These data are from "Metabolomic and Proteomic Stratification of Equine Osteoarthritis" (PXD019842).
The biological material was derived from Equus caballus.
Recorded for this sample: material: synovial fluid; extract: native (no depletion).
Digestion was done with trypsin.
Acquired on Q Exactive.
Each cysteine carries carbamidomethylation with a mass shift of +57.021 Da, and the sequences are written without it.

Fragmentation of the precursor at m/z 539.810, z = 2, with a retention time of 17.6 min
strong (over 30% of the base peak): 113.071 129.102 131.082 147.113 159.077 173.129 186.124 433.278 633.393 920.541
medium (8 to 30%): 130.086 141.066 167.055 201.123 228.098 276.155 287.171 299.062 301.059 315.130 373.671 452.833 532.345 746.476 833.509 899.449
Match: GTSSITVTGKK (99%)
Modified residues: none
Elemental formula: C45H83N13O17
Calculated mass: 1077.6030 Da
Explained intensity: 79%
Organism: Equus caballus
Neutral mass: 1077.605 Da
Order not shown by the fragments: G1-T2, T8-K10
Fragment assignments: {"147.113": "y1", "433.278": "y4", "532.345": "y5", "633.393": "y6", "746.476": "y7", "833.509": "y8", "920.541": "y9", "159.077": "b2", "129.102": "y1-H2O", "130.086": "y1-NH3", "141.066": "b2-H2O", "228.098": "b3-H2O", "315.130": "b4-H2O", "131.082": "a2", "173.129": "internal SI-CO", "186.124": "internal GK", "201.123": "internal SI", "287.171": "internal TGK"}